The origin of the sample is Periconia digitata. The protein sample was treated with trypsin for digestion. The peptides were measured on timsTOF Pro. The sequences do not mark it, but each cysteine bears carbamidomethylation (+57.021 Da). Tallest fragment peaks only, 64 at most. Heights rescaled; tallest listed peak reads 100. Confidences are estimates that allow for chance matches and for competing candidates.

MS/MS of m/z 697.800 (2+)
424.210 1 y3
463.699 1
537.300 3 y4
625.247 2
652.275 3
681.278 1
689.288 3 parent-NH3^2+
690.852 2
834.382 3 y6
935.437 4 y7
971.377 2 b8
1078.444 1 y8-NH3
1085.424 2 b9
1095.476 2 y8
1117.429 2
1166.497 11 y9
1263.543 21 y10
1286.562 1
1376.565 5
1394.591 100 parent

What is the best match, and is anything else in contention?
MPACTHCINYK - 99%

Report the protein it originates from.
Zn(2)-C6 fungal-type domain-containing protein (PDIGIT_LOCUS6181, A0A9W4UBU2), residues 78 to 88.

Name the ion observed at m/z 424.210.
The identity of the m/z 424.210 peak is y3: the last 3 residues (NYK), charge 1+.